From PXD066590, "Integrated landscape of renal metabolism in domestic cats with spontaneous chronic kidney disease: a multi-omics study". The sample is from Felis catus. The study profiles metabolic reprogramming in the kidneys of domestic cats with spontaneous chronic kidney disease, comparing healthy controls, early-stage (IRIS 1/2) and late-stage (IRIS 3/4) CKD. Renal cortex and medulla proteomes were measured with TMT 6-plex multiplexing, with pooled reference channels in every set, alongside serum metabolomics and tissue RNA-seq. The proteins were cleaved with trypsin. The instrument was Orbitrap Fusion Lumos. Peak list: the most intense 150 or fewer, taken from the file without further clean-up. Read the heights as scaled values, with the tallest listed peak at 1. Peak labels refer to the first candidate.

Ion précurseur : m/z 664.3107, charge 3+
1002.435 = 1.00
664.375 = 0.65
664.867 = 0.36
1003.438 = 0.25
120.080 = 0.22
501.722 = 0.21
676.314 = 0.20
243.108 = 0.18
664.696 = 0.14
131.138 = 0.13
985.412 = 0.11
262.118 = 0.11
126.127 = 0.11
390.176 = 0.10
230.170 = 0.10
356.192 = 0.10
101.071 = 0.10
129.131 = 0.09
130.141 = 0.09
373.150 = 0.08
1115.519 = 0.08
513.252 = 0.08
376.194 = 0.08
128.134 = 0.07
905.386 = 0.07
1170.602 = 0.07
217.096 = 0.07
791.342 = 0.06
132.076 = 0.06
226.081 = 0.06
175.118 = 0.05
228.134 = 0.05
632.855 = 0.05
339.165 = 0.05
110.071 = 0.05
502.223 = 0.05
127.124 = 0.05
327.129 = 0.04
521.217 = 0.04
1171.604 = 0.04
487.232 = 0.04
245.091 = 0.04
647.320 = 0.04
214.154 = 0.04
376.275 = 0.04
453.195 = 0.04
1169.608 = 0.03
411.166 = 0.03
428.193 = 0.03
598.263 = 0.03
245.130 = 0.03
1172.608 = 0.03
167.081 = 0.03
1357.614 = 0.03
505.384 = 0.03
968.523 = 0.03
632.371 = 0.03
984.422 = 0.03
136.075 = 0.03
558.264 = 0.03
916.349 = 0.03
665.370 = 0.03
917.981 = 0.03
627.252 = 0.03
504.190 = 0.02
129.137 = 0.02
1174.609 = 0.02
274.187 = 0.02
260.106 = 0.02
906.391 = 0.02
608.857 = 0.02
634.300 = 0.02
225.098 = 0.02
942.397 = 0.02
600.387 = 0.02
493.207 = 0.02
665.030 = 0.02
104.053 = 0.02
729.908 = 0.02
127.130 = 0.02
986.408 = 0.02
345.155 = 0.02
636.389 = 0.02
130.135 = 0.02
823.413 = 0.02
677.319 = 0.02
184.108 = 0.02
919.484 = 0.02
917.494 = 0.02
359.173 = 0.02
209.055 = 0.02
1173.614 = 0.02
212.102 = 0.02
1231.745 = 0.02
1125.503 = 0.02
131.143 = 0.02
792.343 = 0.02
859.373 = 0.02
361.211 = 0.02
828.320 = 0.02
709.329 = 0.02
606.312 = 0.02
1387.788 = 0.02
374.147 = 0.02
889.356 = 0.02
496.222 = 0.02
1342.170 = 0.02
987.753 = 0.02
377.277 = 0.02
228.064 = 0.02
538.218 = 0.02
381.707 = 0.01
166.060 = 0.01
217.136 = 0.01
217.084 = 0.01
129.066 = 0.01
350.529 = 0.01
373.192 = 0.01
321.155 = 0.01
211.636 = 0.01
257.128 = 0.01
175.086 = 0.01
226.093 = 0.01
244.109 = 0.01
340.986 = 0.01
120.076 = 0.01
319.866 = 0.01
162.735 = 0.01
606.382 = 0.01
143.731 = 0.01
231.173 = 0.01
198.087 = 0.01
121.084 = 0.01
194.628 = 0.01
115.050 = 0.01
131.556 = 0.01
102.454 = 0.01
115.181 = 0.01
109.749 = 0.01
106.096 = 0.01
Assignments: 101.071 = imm. Q | 104.053 = imm. M | 110.071 = imm. H | 120.080 = imm. F | 121.084 = imm. F 13C | 126.127 = reporter | 127.124 = reporter | 127.130 = reporter | 128.134 = reporter | 129.131 = reporter | 129.137 = reporter | 130.135 = reporter | 130.141 = reporter | 131.138 = reporter | 131.143 = reporter | 136.075 = imm. Y | 175.118 = y1 | 184.108 = int(PN-CO) | 212.102 = int(PN) | 217.136 = int(ML-CO) | 225.098 = int(HS) | 228.134 = int(LN) | 243.108 = int(NQ) | 244.109 = int(NQ) 13C | 245.091 = b2-NH3 | 245.130 = int(ML) | 257.128 = y4(2+) | 260.106 = int(QM) | 262.118 = b2 | 327.129 = int(PND) | 356.192 = int(LNQ) | 359.173 = int(MLN) | 373.150 = b3-NH3 | 373.192 = int(QML) | 374.147 = int(NQM) | 376.194 = y3 | 390.176 = b3 | 453.195 = y7(2+) | 487.232 = int(NQML) | 493.207 = y8-NH3(2+) | 496.222 = y4-NH3 | 501.722 = y8(2+) | 502.223 = y8(2+) 13C | 504.190 = b4-NH3 | 513.252 = y4 | 521.217 = b4 | 558.264 = y9(2+) | 627.252 = int(PNDYH) | 634.300 = b5 | 676.314 = y5 | 677.319 = y5 13C | 791.342 = y6 | 792.343 = y6 13C | 859.373 = b7-NH3 | 905.386 = y7 | 906.391 = y7 13C | 984.422 = y8-H2O | 985.412 = y8-NH3 | 986.408 = y8-NH3 13C | 1002.435 = y8 | 1003.438 = y8 13C | 1115.519 = y9 | 1357.614 = y11
Rank 1: FNQMLNQIPNDYHSNR, 0.99
Chemical formula: C85H127N27O27S | Precursor mass error: -0.6 ppm | Matched intensity: 61% | Bonds covered: 12 of 15 | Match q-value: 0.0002 | Source protein: Collagen type XII alpha 1 chain (COL12A1, A0ABI7XGY5) | Location: 2922-2937 | Species: Felis catus | Precursor neutral mass: 1989.910 Da | Order not shown by the fragments: F1-N2, N6-Q7, S14-N15